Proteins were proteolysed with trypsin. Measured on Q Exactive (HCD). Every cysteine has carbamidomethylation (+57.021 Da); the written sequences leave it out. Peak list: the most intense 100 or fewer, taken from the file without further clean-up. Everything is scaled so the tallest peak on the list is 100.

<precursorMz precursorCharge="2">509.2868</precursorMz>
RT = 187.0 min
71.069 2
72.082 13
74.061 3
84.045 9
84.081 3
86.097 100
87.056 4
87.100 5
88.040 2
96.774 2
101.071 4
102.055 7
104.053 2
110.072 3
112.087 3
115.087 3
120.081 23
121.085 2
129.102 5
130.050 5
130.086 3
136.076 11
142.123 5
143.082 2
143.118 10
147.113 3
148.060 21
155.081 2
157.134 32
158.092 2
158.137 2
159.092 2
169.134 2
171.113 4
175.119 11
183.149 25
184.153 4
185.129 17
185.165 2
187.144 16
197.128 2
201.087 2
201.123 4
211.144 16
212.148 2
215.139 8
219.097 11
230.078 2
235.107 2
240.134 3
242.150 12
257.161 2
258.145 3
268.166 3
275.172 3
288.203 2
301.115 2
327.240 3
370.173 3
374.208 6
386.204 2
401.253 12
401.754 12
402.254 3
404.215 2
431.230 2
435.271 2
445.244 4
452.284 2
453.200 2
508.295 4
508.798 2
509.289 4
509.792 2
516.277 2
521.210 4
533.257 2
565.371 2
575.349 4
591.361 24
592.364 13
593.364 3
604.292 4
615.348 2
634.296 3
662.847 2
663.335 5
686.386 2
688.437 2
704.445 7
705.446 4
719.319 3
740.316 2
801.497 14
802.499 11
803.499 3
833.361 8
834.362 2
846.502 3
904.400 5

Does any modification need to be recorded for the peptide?
Nope.

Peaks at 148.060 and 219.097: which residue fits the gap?
The gap is 71.037, which matches alanine (A), residue mass 71.037.

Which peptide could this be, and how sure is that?
AIGLPLYAAE (0.99)

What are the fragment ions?
148.060 -> y1 | 219.097 -> y2 | 453.200 -> y4 | 663.335 -> y6 | 185.129 -> b2 | 242.150 -> b3 | 452.284 -> b5 | 565.371 -> b6 | 130.050 -> y1-H2O | 201.087 -> y2-H2O | 157.134 -> a2 | 268.166 -> int. GLP | 374.208 -> int. PLY | 445.244 -> int. PLYA | 84.045 -> Imm-E-H2O | 86.097 -> Imm-L/I | 102.055 -> Imm-E | 136.076 -> Imm-Y | 87.100 -> Imm-L/I+i | 158.137 -> a2+i